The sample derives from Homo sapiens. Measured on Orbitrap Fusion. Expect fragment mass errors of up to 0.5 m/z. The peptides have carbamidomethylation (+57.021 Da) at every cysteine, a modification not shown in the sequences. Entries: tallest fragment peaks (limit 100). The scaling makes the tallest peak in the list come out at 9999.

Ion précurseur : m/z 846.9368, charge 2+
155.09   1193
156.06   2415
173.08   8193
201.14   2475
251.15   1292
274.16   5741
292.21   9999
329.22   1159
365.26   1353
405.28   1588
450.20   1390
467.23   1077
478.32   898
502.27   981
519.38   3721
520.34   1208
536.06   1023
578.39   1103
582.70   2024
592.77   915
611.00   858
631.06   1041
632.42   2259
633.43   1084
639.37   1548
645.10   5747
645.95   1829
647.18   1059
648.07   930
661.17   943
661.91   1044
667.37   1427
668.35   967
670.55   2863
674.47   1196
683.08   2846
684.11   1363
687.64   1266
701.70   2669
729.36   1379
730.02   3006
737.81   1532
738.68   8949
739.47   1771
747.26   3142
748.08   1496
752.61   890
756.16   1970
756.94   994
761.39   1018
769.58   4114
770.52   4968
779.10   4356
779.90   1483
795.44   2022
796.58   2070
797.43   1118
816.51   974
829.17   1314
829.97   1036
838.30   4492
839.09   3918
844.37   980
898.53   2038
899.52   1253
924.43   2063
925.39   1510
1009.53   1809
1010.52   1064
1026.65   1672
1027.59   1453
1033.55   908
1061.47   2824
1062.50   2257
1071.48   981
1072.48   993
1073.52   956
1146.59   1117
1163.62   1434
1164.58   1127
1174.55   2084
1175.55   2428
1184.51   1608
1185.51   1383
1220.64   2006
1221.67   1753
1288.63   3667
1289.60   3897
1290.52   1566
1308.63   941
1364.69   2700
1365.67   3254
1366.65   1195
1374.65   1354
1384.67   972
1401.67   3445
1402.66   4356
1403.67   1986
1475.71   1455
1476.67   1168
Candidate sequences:
#1 TVQGSGHQEHINIHK[+8.0142]	0.99
Chemical formula: C65[13C]6H113N23[15N]2O23
Mass error: +0.4 ppm
Taxon: Homo sapiens
Residues the ladder does not order: G4-S5
Marked peaks: y1 = 155.09, a2 = 173.08, b2 = 201.14, y2-H2O = 274.16, y2 = 292.21, b3 = 329.22, y3 = 405.28, a6 or y4-NH3 = 502.27, y4 = 519.38, y4 isotope = 520.34, y10++ = 611.00, y5 = 632.42, y5 isotope = 633.43, a7 = 639.37, b12++ = 645.10, b7 = 667.37, y12++ = 683.08, y13++ = 747.26, y6 = 769.58, b8 = 795.44, y14++ = 796.58, p-H2O++ = 838.30, y7 = 898.53, y7 isotope = 899.52, b9 = 924.43, b9 isotope = 925.39, y8-NH3 = 1009.53, y8-NH3 isotope = 1010.52, y8 = 1026.65, b10 = 1061.47, b10 isotope = 1062.50, y9-NH3 or a11 = 1146.59, y9 = 1163.62, y9 isotope = 1164.58, b11 = 1174.55, y10 = 1220.64, y10 isotope = 1221.67, b12 = 1288.63, y12 = 1364.69, b13-NH3 = 1384.67, b13 = 1401.67, y13-NH3 = 1475.71, y13-NH3 isotope = 1476.67